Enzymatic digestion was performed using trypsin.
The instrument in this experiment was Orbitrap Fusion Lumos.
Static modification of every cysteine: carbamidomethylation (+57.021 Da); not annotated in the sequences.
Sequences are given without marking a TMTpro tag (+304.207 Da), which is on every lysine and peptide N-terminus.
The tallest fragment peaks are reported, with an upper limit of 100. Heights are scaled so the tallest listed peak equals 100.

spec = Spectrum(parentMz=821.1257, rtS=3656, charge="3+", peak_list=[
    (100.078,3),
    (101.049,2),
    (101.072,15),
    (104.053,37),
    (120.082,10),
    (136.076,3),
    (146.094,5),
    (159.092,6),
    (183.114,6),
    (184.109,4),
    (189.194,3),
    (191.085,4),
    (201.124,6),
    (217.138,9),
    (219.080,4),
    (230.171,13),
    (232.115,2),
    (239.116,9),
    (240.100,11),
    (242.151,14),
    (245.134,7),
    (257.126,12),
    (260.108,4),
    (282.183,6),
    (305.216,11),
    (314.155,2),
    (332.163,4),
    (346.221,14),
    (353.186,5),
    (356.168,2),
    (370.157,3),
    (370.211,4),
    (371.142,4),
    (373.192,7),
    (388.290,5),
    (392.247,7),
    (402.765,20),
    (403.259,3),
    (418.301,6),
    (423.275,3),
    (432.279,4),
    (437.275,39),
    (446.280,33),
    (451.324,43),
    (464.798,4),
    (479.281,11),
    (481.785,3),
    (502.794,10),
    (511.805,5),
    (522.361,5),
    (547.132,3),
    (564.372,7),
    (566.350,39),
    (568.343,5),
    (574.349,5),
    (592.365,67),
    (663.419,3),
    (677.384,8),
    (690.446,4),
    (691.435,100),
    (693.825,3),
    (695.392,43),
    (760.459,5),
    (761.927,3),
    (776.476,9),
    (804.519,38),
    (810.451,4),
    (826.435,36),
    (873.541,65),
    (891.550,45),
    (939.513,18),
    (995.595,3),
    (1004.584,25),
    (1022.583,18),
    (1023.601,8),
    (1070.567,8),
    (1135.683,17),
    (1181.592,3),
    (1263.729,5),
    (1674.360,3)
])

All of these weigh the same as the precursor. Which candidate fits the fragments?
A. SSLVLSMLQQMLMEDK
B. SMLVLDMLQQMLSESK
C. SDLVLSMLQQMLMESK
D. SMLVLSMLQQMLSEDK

Best fit: A

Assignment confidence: strong, 90%
Ion assignments: 691.435 is b4, 592.365 is b3, 873.541 is b6-H2O, 891.550 is b6, 695.392 is y3, 451.324 is y1, 566.350 is y2, 804.519 is b5, 104.053 is M immonium, 826.435 is y4, 1004.584 is b7-H2O, 939.513 is y5, 1022.583 is b7, 1135.683 is b8, 101.072 is Q immonium, 242.151 is int(LQ), 257.126 is int(QQ), 479.281 is b2, 305.216 is cleaved tag, 217.138 is int(ML-CO), 677.384 is y3-H2O, 1070.567 is y6, 245.134 is int(ML), 392.247 is b1, 373.192 is int(MLQ), 564.372 is a3, 183.114 is int(SL-H2O), 201.124 is int(SL), 1263.729 is b9, 574.349 is b3-H2O, 219.080 is int(SM), 332.163 is int(LSM), 260.108 is int(QM), 370.211 is int(LQQ), 191.085 is int(SM-CO), 1181.592 is y7-NH3, 314.155 is int(LSM-H2O), 232.115 is int(QM-CO)